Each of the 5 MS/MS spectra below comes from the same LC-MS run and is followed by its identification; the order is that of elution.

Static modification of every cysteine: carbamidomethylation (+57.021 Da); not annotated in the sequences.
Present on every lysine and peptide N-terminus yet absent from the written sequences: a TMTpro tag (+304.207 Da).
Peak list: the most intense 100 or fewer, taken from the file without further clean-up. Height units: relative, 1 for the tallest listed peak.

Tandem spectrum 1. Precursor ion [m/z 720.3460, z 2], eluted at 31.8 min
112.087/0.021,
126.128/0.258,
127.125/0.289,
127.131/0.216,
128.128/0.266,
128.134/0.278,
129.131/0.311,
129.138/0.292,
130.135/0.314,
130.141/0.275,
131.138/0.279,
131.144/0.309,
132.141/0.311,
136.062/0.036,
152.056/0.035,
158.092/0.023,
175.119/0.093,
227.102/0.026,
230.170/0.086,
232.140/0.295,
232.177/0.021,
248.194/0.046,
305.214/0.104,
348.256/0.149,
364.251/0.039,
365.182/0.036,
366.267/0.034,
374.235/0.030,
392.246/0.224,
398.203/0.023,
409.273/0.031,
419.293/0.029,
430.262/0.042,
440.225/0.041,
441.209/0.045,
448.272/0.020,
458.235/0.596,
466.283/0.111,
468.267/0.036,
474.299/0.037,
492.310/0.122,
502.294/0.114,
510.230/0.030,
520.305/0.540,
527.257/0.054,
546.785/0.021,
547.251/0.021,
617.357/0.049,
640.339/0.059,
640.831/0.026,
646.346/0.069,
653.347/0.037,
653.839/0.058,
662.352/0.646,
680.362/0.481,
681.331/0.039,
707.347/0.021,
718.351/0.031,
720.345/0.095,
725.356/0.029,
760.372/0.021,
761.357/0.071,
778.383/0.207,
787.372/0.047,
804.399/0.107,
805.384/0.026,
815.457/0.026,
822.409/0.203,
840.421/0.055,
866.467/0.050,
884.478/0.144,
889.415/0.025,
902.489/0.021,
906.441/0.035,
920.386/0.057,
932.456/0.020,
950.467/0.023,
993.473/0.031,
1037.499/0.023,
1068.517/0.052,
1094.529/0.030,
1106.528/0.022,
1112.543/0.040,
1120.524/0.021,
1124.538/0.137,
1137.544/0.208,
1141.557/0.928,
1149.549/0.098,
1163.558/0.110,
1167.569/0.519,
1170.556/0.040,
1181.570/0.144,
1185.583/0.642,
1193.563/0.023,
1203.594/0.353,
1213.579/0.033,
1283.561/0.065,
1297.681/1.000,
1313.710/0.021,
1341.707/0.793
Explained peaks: y4 458.24 | b2 520.31 | tag reporter 130.14 | tag reporter 129.13 | tag reporter 132.14 | tag reporter 131.14 | y2 232.14 | tag reporter 129.14 | tag reporter 127.13 | tag reporter 131.14 | tag reporter 128.13 | tag reporter 130.14 | tag reporter 128.13 | tag reporter 126.13 | b1 392.25 | tag reporter 127.13 | y8-H3PO4 822.41 | b6-H3PO4 884.48 | a2 492.31 | b2-H2O 502.29 | intact tag 305.21 | precursor^2 720.35 | y1 175.12 | y8 920.39 | y5-H3PO4 527.26 | b3 617.36 | y4-NH3 441.21 | y4-H2O 440.23 | a1 364.25 | y7-H3PO4 725.36 | b5 815.46 | y1-NH3 158.09 | y9-H3PO4 950.47 | immonium R-NH3 112.09
Peptide: SQPPTS[Phospho]PEGR (prob. 99%)
Molecular formula: C51[13C]7H96N15[15N]2O23P; Error: -0.3 ppm; Cleavages seen: 7 of 9

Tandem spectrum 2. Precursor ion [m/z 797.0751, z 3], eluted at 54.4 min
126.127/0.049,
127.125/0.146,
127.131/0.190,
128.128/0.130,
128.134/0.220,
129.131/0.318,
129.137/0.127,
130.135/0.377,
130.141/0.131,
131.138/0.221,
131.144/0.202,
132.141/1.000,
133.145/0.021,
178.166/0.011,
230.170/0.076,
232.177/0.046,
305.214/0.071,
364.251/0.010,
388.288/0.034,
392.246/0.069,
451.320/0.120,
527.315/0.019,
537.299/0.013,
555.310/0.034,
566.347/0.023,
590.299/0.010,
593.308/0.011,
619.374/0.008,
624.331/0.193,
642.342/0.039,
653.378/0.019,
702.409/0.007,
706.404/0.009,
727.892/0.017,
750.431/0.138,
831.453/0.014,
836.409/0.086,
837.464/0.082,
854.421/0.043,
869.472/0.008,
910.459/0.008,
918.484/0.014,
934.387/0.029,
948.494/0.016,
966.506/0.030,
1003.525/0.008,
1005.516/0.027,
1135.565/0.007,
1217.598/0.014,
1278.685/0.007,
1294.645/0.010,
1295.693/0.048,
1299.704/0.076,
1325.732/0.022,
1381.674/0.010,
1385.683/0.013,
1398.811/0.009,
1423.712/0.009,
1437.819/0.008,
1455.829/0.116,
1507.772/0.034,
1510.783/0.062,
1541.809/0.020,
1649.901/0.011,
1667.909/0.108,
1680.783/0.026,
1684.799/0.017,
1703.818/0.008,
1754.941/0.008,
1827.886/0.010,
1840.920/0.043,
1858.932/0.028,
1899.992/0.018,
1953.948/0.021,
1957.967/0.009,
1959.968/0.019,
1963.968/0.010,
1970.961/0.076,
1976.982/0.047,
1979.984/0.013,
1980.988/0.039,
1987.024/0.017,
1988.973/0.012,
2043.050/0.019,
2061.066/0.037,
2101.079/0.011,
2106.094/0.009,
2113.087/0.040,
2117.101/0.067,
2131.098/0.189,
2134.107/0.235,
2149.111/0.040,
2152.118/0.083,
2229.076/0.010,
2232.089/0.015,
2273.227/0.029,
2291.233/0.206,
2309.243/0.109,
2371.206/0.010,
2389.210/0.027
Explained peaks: tag reporter 132.14 | tag reporter 130.14 | tag reporter 129.13 | tag reporter 131.14 | tag reporter 128.13 | tag reporter 131.14 | b3-H3PO4 624.33 | tag reporter 127.13 | tag reporter 127.13 | y4 750.43 | tag reporter 130.14 | tag reporter 128.13 | tag reporter 129.14 | y1 451.32 | y8 1455.83 | y10 1667.91 | b5-H3PO4 836.41 | y5 837.46 | intact tag 305.21 | b1 392.25 | tag reporter 126.13 | b12-H3PO4 1840.92 | b2 555.31 | y6 966.51 | b5 934.39 | precursor 2389.21 | y2 566.35 | b7-H3PO4 1325.73 | tag reporter 133.15 | b9-H3PO4 1541.81 | y3 653.38 | a2 527.32 | y12-H3PO4 1899.99 | b8-H3PO4^2 727.89 | y6-H2O 948.49 | int PDGKE 831.45 | int PDGKES 918.48 | b2-H2O 537.30 | y10-H2O 1649.90 | a1 364.25 | y7 1398.81 | int GKES 706.40 | b7 1423.71 | y8-H2O 1437.82 | int GKE 619.37 | int PDGK 702.41
Peptide: SYS[Phospho]PDGKESPSDK (prob. 99%)
Molecular formula: C82[13C]21H165N18[15N]6O37P; Error: +0.1 ppm; Cleavages seen: 11 of 12

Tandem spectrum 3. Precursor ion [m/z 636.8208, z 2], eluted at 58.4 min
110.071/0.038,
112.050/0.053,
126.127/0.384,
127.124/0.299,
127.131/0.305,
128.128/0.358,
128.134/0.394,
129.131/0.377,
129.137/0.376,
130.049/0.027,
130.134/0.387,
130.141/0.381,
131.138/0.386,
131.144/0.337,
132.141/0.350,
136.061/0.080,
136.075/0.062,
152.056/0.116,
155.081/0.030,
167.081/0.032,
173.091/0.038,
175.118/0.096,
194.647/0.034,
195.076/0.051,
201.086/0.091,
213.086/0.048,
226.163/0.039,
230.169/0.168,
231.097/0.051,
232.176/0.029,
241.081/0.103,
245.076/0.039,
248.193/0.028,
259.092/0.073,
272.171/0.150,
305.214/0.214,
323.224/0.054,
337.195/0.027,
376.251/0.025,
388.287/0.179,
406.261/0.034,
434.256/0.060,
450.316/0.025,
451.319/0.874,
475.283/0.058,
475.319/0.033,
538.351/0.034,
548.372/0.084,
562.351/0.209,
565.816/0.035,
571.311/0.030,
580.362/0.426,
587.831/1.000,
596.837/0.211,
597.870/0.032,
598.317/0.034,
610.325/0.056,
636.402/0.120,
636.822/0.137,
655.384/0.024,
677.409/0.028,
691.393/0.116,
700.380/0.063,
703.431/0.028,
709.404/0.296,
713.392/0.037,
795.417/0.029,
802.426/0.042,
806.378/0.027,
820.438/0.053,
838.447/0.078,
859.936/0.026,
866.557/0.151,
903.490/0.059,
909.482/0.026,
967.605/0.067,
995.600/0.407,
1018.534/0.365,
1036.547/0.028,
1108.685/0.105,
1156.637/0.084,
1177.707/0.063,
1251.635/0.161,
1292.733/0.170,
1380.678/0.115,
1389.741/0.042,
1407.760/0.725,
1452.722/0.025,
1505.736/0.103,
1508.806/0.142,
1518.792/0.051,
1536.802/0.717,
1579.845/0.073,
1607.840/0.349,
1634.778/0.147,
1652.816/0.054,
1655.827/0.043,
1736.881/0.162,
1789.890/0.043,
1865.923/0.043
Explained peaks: precursor-H3PO4^2 587.83 | tag reporter 128.13 | tag reporter 130.13 | tag reporter 131.14 | tag reporter 126.13 | tag reporter 130.14 | tag reporter 129.13 | tag reporter 129.14 | tag reporter 128.13 | tag reporter 132.14 | tag reporter 131.14 | tag reporter 127.13 | tag reporter 127.12 | intact tag 305.21 | a3 562.35 | y2 272.17 | precursor^2 636.82 | y1 175.12 | b6-H3PO4 903.49 | b2-H2O 475.28 | b1 406.26 | b4 703.43
Peptide: TSPIMS[Phospho]PR (prob. 90%); or TS[Phospho]PIMSPR (prob. 5%)
Same sequence; the site is what is uncertain.
Molecular formula: C45[13C]7H91N12[15N]2O18PS; Error: +0.1 ppm; Cleavages seen: 4 of 7

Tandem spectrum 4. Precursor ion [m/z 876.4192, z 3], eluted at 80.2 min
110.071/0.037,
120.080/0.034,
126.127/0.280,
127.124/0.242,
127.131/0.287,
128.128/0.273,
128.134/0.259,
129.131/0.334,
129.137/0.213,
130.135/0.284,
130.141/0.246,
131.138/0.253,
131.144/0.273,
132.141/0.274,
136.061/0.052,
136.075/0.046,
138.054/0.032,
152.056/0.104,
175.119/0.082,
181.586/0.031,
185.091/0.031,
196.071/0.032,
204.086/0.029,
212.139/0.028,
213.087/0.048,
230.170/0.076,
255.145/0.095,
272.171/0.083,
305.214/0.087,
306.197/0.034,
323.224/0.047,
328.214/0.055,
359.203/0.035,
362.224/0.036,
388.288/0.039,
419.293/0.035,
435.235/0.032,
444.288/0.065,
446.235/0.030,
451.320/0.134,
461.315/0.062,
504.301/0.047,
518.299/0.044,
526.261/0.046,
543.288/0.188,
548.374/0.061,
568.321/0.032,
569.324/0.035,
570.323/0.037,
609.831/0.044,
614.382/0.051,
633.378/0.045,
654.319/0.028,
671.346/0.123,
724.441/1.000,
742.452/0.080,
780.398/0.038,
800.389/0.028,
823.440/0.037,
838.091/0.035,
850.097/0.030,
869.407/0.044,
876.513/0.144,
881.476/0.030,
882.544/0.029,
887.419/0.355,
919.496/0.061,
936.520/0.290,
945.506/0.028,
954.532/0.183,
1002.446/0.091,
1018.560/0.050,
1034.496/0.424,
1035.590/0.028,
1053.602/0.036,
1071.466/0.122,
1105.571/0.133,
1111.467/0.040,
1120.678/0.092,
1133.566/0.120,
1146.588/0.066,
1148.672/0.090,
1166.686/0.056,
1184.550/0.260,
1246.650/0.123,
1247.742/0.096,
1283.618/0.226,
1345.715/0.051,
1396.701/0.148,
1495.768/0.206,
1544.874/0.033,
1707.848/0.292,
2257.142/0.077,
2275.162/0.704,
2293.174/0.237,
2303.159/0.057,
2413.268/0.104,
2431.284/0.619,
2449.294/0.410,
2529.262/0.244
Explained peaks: b4-H3PO4 724.44 | b6 1034.50 | y8 887.42 | tag reporter 129.13 | y16-H3PO4 1707.85 | b6-H3PO4 936.52 | tag reporter 127.13 | tag reporter 130.14 | tag reporter 126.13 | tag reporter 132.14 | tag reporter 131.14 | tag reporter 128.13 | y11-H3PO4 1184.55 | tag reporter 128.13 | tag reporter 131.14 | tag reporter 130.14 | tag reporter 127.12 | y12-H3PO4 1283.62 | tag reporter 129.14 | y14-H3PO4 1495.77 | y5 543.29 | y13-H3PO4 1396.70 | a7 1105.57 | y6 671.35 | b8 1246.65 | y10-H3PO4 1071.47 | b7 1133.57 | b9-H3PO4 1247.74 | y2-NH3 255.15 | y9 1002.45 | b8-H3PO4 1148.67 | intact tag 305.21 | y2 272.17 | y1 175.12 | b1 461.32 | b3^2 328.21 | b9 1345.72 | int PD 213.09 | y5-NH3 526.26 | b7-H3PO4^2 518.30 | y8-H2O 869.41 | y3 359.20 | int PS 185.09 | y4 446.24 | y7 800.39 | b7-H3PO4 1035.59 | y6-NH3 654.32
Peptide: RPPS[Phospho]PDVIVLS[Phospho]DSEQPSSPR (prob. 99%)
Molecular formula: C100[13C]7H178N28[15N]2O42P2; Error: -0.3 ppm; Cleavages seen: 15 of 19

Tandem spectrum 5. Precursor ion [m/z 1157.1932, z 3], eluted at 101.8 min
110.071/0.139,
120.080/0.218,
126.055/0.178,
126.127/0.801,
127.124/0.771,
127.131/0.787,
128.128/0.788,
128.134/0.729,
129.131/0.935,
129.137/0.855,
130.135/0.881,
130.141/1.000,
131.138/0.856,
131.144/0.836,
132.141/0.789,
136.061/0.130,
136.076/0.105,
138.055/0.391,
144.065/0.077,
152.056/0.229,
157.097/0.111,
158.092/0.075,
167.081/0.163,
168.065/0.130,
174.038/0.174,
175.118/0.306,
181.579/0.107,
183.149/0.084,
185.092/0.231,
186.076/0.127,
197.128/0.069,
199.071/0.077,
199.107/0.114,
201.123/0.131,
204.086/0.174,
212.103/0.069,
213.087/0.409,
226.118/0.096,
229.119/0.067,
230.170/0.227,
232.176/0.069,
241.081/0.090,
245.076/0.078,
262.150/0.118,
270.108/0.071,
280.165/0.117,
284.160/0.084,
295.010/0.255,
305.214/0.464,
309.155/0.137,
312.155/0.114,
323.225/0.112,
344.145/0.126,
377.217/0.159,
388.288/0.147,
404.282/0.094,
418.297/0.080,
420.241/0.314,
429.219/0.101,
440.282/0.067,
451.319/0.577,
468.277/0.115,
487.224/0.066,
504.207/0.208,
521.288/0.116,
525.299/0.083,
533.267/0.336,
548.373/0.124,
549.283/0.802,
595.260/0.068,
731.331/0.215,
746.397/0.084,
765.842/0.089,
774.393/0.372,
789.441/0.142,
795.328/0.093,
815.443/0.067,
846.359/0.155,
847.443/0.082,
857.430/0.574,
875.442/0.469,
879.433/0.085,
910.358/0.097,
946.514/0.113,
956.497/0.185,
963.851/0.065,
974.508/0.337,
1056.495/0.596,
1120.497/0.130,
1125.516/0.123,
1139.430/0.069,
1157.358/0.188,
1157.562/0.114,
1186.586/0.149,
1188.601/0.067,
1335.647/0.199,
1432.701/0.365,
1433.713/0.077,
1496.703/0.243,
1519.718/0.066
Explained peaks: tag reporter 130.14 | tag reporter 129.13 | tag reporter 130.14 | tag reporter 131.14 | tag reporter 129.14 | tag reporter 131.14 | b2 549.28 | tag reporter 126.13 | tag reporter 132.14 | tag reporter 128.13 | tag reporter 127.13 | tag reporter 127.12 | tag reporter 128.13 | y9-CH4SO 1056.50 | b5-H2O 857.43 | b5 875.44 | intact tag 305.21 | b4 774.39 | b6 974.51 | y4 533.27 | b1 420.24 | y1 175.12 | y13-H3PO4 1496.70 | immonium F 120.08 | y6-CH4SO 731.33 | int PSFGD 504.21 | b6-H2O 956.50 | y7-CH4SO 846.36 | b8 1186.59 | y9 1120.50 | a2 521.29 | int VPD 312.16 | a6 946.51 | y7 910.36 | y6 795.33 | int VPS 284.16 | a4 746.40 | a5 847.44 | y1-NH3 158.09 | y10-H3PO4^2 595.26
Peptide: DEPQTVPDVPSFGDSPPLS[Phospho]PIDM[Oxidation]DTQER (prob. 95%)
Molecular formula: C139[13C]7H227N34[15N]2O57PS; Error: -0.8 ppm; Cleavages seen: 11 of 27

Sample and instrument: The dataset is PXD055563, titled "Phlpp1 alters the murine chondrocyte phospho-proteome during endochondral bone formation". The biological source of the sample is Mus musculus. The sample: material: chondrocytes; extract: phosphopeptide enriched (Fe-NTA); fraction: 07. The proteins were cleaved with trypsin. Instrument of acquisition: Orbitrap Fusion Lumos.